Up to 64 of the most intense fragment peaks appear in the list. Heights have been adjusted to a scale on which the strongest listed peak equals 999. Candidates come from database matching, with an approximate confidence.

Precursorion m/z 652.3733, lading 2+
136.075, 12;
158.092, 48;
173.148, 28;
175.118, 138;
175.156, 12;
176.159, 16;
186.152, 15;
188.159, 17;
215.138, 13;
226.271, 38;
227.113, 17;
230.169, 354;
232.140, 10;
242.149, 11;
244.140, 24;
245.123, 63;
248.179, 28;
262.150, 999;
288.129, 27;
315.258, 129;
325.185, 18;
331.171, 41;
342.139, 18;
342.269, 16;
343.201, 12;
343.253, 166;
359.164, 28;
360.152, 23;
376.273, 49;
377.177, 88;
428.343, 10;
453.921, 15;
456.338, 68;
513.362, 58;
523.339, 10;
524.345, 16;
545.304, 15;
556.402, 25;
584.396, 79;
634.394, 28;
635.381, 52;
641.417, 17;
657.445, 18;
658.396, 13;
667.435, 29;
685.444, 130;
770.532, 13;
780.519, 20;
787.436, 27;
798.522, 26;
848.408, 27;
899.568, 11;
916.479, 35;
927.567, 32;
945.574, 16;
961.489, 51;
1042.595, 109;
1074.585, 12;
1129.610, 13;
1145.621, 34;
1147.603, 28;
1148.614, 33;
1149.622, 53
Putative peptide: [TMT6plex]-ILGATIEN[Deamidated]SR [near certain]
Molecular formula: C53[13C]4H99N14[15N]O19; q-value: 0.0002; Protein match: Keratin, type I cytoskeletal 19 (KRT19, P08727); Residues: 141-150; Organism: Homo sapiens; Observed mass: 1302.732 Da
Interpreted peaks: 158.092 = y1-NH3 | 175.118 = y1 | 215.138 = int(TI) | 230.169 = whole tag | 242.149 = int(LGA) | 244.140 = y2-H2O | 245.123 = y2-NH3 | 262.150 = y2 | 315.258 = a1 | 343.253 = b1 | 359.164 = y3-H2O | 360.152 = y3-NH3 | 377.177 = y3 | 428.343 = a2 | 456.338 = b2 | 513.362 = b3 | 556.402 = a4 | 584.396 = b4 | 657.445 = a5 | 667.435 = b5-H2O | 685.444 = b5 | 770.532 = a6 | 780.519 = b6-H2O | 798.522 = b6 | 848.408 = y8 | 899.568 = a7 | 927.567 = b7 | 961.489 = y9 | 1042.595 = b8

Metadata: Taxonomy: Homo sapiens. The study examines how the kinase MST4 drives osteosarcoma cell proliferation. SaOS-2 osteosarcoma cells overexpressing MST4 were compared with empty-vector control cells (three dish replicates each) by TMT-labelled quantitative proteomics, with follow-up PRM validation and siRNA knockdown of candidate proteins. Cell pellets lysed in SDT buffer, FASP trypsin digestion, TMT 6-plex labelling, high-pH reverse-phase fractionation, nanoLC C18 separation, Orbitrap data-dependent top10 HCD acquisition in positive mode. Sample details: strain: SaOS-2; material: osteosarcoma cells; tmt mix: MST4 overexpression and empty vector control, three replicates each. The digest was prepared with trypsin. Setup: Orbitrap Fusion, HCD.